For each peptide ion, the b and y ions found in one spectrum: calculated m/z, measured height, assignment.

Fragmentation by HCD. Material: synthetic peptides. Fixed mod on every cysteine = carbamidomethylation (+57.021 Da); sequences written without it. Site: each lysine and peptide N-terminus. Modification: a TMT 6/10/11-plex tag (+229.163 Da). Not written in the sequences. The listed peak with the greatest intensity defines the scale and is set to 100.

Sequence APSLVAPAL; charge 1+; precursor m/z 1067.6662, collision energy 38
203.139,2 <y2>
300.192,17 <y3>
301.207,88 <b1>
371.229,5 <y4>
398.260,7 <b2>
485.292,49 <b3>
598.376,100 <b4>
697.445,66 <b5>
768.482,24 <b6>

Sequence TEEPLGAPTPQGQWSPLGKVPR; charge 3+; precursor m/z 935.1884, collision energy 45
175.119,16 <y1>
272.172,19 <y2>
331.218,27 <b1>
371.240,3 <y3>
460.260,51 <b2>
498.332,2 <y7++>
589.303,100 <b3>
686.356,19 <b4>
785.519,7 <y5>
799.440,16 <b5>
839.983,1 <y13++>
856.461,47 <b6>
927.498,23 <b7>
995.656,14 <y7>
1082.688,9 <y8>
1125.599,3 <b9>
1222.652,2 <b10>
1268.768,5 <y9>
1396.826,2 <y10>
1453.848,3 <y11>

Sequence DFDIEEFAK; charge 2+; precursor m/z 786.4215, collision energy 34
345.197,42 <b1>
376.276,53 <y1>
447.313,23 <y2>
492.266,16 <b2>
594.381,26 <y3>
607.292,100 <b3>
720.377,19 <b4>
723.424,19 <y4>
849.419,28 <b5>
852.466,23 <y5>
965.551,30 <y6>
978.462,33 <b6>
1080.578,9 <y7>
1125.530,19 <b7>
1196.567,12 <b8>
1227.646,14 <y8>

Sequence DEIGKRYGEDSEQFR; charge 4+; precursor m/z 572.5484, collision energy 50
175.119,100 <y1>
322.187,28 <y2>
345.197,96 <b1>
450.246,32 <y3>
474.240,95 <b2>
501.305,18 <b5++>
541.291,31 <b10+++>
579.289,12 <y4>
587.324,16 <b3>
644.345,20 <b4>
666.321,61 <y5>
781.348,16 <y6>
811.433,9 <b10++>
967.412,17 <y8>
1130.475,8 <y9>

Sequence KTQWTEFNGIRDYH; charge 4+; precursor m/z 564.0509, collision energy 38
156.077,100 <y1>
294.218,6 <b1++>
319.140,19 <y2>
344.742,10 <b2++>
380.690,5 <y6++>
408.771,37 <b3++>
434.167,3 <y3>
501.810,20 <b4++>
552.334,24 <b5++>
587.428,2 <b1>
590.268,4 <y4>
607.346,8 <b11+++>
616.856,37 <b6++>
645.688,40 <b12+++>
690.390,11 <b7++>
700.042,4 <b13+++>
703.352,6 <y5>
747.411,4 <b8++>
760.374,13 <y6>
775.922,6 <b9++>
816.534,2 <b3>
874.417,9 <y7>
1021.485,4 <y8>
1150.528,4 <y9>
1251.575,3 <y10>

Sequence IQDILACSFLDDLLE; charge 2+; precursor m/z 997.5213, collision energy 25
148.060,4 <y1>
261.145,23 <y2>
343.254,6 <b1>
374.229,3 <y3>
471.313,4 <b2>
489.255,1 <y4>
586.340,10 <b3>
604.282,4 <y5>
699.424,42 <b4>
717.367,6 <y6>
812.508,83 <b5>
883.545,100 <b6>
951.467,3 <y8>
1043.576,73 <b7>
1130.608,43 <b8>
1182.535,3 <y10>
1277.676,30 <b9>
1390.760,18 <b10>
1505.787,10 <b11>
1620.814,21 <b12>
1733.898,6 <b13>

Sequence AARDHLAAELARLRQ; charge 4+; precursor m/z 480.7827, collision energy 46
147.076,14 <y1>
215.138,5 <y5+++>
260.815,5 <b5+++>
264.676,20 <b3++>
298.510,3 <b6+++>
301.207,22 <b1>
303.178,9 <y2>
322.190,94 <b4++>
372.244,20 <b2>
378.746,14 <y6++>
390.719,100 <b5++>
416.262,17 <y3>
443.267,3 <y7++>
447.261,41 <b6++>
478.785,8 <y8++>
482.780,72 <b7++>
502.290,3 <b12+++>
514.304,20 <y9++>
518.298,44 <b8++>
528.346,6 <b3>
539.984,6 <b13+++>
570.846,12 <y10++>
582.820,33 <b9++>
639.362,11 <b10++>
643.372,9 <b4>
780.431,3 <b5>

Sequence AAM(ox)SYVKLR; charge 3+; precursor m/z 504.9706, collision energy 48
175.119,100 <y1>
288.203,12 <y2>
301.207,54 <b1>
323.234,2 <y3++>
372.244,54 <b2>
372.768,5 <y4++>
454.300,44 <y5++>
497.816,17 <y6++>
519.280,8 <b3>
606.312,5 <b4>
645.461,4 <y3>
744.529,5 <y4>
907.593,2 <y5>
994.625,5 <y6>

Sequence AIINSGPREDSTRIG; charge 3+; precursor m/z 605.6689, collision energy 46
301.207,82 <b1>
345.224,8 <y3>
414.291,100 <b2>
446.272,8 <y4>
515.767,2 <y9++>
519.817,4 <b8++>
527.375,42 <b3>
533.304,58 <y5>
587.794,1 <y11++>
641.418,20 <b4>
641.851,20 <b10++>
648.331,20 <y6>
685.367,5 <b11++>
701.358,3 <y13++>
728.450,5 <b5>
735.891,2 <b12++>
777.374,13 <y7>
785.472,9 <b6>

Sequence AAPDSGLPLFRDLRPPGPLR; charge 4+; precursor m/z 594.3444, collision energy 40
175.119,33 <y1>
270.169,3 <y5++>
288.203,1 <y2>
301.207,21 <b1>
318.695,12 <y6++>
372.244,39 <b2>
385.256,2 <y3>
442.277,5 <y4>
453.288,100 <y8++>
510.801,2 <y9++>
511.972,4 <y13+++>
539.330,16 <y5>
580.332,6 <b14+++>
584.324,32 <b4>
597.684,13 <y16+++>
636.383,55 <y6>
664.041,5 <b17+++>
668.378,11 <y18+++>
671.356,9 <b5>
677.888,4 <b11++>
692.057,3 <y19+++>
718.928,2 <y12++>
728.378,50 <b6>
735.401,39 <b12++>
767.454,7 <y13++>
841.462,14 <b7>
896.023,3 <y16++>
1002.063,3 <y18++>

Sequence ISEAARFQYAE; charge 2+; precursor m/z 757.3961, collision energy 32
148.060,9 <y1>
219.098,16 <y2>
343.254,55 <b1>
382.161,7 <y3>
429.256,34 <b6++>
430.286,15 <b2>
502.790,11 <b7++>
559.329,34 <b3>
566.819,36 <b8++>
630.366,33 <b4>
648.351,59 <b9++>
683.869,77 <b10++>
701.403,28 <b5>
813.389,6 <y6>
857.504,5 <b6>
884.426,9 <y7>
955.463,35 <y8>
1004.573,4 <b7>
1084.506,14 <y9>
1132.631,5 <b8>
1171.538,100 <y10>
1295.695,2 <b9>
1366.732,1 <b10>

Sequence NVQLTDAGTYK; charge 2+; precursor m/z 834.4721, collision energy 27
344.213,44 <b1>
376.276,31 <y1>
443.282,53 <b2>
539.339,18 <y2>
571.340,45 <b3>
640.387,8 <y3>
684.424,39 <b4>
697.408,26 <y4>
768.445,100 <y5>
785.472,17 <b5>
883.472,23 <y6>
900.499,90 <b6>
971.536,19 <b7>
984.520,41 <y7>
1028.557,6 <b8>
1097.604,22 <y8>
1129.605,13 <b9>
1225.663,22 <y9>
1292.668,11 <b10>
1324.731,16 <y10>

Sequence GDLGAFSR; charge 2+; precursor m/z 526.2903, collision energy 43
175.119,91 <y1>
262.151,15 <y2>
287.192,12 <b1>
402.219,95 <b2>
409.219,9 <y3>
480.257,5 <y4>
515.303,21 <b3>
537.278,16 <y5>
572.324,100 <b4>
643.361,92 <b5>
650.362,92 <y6>
765.389,5 <y7>
790.430,15 <b6>

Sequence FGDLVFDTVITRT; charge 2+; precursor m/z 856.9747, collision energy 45
276.167,14 <y2>
377.239,15 <b1>
434.260,10 <b2>
490.298,4 <y4>
549.287,100 <b3>
589.367,32 <y5>
662.371,45 <b4>
690.414,26 <y6>
761.440,36 <b5>
805.441,2 <y7>
908.508,5 <b6>
952.510,2 <y8>
1023.535,19 <b7>
1124.583,4 <b8>
1164.662,4 <y10>